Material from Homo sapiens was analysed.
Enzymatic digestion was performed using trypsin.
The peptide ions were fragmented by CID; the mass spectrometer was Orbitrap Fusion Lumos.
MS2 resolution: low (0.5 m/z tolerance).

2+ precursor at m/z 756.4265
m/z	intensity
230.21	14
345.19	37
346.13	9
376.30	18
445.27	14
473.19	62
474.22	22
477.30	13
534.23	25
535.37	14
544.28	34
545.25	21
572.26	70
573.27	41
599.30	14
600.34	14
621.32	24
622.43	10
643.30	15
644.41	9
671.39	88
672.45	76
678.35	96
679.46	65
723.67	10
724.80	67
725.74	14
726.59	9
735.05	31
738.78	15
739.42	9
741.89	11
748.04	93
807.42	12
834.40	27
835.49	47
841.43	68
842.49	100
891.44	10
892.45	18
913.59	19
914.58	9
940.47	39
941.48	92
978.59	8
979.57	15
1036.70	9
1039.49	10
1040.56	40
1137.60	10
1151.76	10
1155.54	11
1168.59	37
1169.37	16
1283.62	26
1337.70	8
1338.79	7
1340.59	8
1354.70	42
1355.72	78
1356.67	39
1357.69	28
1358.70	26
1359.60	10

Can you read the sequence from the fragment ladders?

The precursor at m/z 756.4265 with charge 2+ has a neutral mass of 1510.838 Da.

We read the y series from the C-terminus, starting from water plus a proton (19.018):
y1 376.30: +357.28 = K(+229.16)
y2 477.30: +101.00 = T
y3 534.23: +56.93 = G
y4 621.32: +87.09 = S
y5 678.35: +57.03 = G
y6 841.43: +163.08 = Y
y7 940.47: +99.04 = V
y8 1039.49: +99.02 = V
Going from the last y ion to the whole peptide (MH+): 472.36 = a gap that could be D + Q, or E + N, or G + W, or R + S, after taking off the terminal +229.16

b series, N-terminal residue first, counted from a proton (1.007):
b1 345.19: +344.18 = D with the terminal +229.16
b2 473.19: +128.00 = Q
b3 572.26: +99.07 = V
b4 671.39: +99.13 = V
b5 834.40: +163.01 = Y
b6 891.44: +57.04 = G
b7 978.59: +87.15 = S
Whole peptide (MH+, less water) minus the last b ion: 515.25 = an unread stretch

Peptide matched to the spectrum: [TMT6plex]-DQVVYGSGTK[TMT6plex], computed mass 1510.840 Da.

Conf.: almost certain, 99%
Fragment matches:
678.35,y5+
671.39,b4+
572.26,b3+
841.43,y6+
473.19,b2+
940.47,y7+
345.19,b1+
544.28,a3+
834.40,b5+
534.23,y3+
621.32,y4+
474.22,b2+ M+1
376.30,y1+
643.30,a4+
445.27,a2+
477.30,y2+
622.43,y4+ M+1
891.44,b6+
1039.49,y8+
978.59,b7+